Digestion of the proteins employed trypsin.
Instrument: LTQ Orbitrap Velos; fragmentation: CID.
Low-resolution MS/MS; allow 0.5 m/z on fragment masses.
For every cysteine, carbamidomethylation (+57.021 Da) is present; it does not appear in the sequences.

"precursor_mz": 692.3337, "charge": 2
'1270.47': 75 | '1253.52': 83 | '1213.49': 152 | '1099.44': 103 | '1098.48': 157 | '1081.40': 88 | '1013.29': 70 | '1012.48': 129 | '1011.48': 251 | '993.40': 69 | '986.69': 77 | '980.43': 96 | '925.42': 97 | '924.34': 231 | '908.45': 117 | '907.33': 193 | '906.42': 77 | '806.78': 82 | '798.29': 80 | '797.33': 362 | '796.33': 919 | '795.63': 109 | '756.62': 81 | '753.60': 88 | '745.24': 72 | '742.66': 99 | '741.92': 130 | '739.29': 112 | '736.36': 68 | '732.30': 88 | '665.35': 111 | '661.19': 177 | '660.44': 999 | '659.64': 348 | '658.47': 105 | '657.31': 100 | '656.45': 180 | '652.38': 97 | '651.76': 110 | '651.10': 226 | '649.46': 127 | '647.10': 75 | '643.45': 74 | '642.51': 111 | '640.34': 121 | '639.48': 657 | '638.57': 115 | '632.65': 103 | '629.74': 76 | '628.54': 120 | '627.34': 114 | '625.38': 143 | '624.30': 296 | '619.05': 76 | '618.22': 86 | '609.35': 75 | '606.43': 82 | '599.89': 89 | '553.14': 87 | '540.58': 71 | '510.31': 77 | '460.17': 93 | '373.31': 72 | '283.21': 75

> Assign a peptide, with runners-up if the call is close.
1. IGDSSQGDNNLQK(+8) | high, 99%

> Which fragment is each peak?
y2+ = 283.21 | b4+ = 373.31 | b5+ = 460.17 | y4+ = 510.31 | y5+ = 624.30 | y5+ isotope = 625.38 | a8+ = 732.30 | y6+ = 739.29 | y7+ = 796.33 | y7+ isotope = 797.33 | y8-H2O+ = 906.42 | y8+ = 924.34 | y8+ isotope = 925.42 | y9-H2O+ = 993.40 | y9+ = 1011.48 | y9+ isotope = 1012.48 | y10-NH3+ = 1081.40 | y10+ = 1098.48 | y10+ isotope = 1099.44 | y11+ = 1213.49 | y12-NH3+ = 1253.52 | y12+ = 1270.47